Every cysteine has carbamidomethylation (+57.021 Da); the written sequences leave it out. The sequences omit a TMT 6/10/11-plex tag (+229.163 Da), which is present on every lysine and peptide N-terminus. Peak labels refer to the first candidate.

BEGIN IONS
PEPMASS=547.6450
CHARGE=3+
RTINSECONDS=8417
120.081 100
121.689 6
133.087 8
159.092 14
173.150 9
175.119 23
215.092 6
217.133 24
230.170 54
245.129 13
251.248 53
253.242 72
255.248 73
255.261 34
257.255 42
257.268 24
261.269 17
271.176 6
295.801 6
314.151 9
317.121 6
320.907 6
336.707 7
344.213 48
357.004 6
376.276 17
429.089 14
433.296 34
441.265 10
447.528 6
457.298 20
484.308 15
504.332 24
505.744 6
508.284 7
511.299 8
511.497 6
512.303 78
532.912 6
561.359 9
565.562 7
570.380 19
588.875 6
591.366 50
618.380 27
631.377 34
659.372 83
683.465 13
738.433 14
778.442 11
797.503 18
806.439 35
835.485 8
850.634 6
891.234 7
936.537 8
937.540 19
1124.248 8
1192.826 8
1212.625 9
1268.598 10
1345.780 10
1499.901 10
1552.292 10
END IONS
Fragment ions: {"120.081": "F immonium", "230.170": "intact tag", "344.213": "b1", "376.276": "y1", "433.296": "y2", "441.265": "b2", "484.308": "a3", "504.332": "y3", "512.303": "b3", "591.366": "y4", "631.377": "a4", "659.372": "b4", "738.433": "y5", "778.442": "a5", "806.439": "b5", "835.485": "y6"}
Putative peptide: NPAFFPFSAGK, secure
Mods: only the fixed ones; Explained intensity: 45%; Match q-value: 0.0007; Stretches of unproven order: none

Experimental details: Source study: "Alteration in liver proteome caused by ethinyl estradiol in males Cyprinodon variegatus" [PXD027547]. The biological source of the sample is Cyprinodon variegatus. Sample conditions: run type: fraction series; material: liver; sex: male; TMT mix: 5 ethinyl estradiol 100 ng/L pools and 5 solvent control (DMSO) pools; time: 7 days exposure. The peptides come from proteins digested with trypsin. The instrument was LTQ Orbitrap Elite.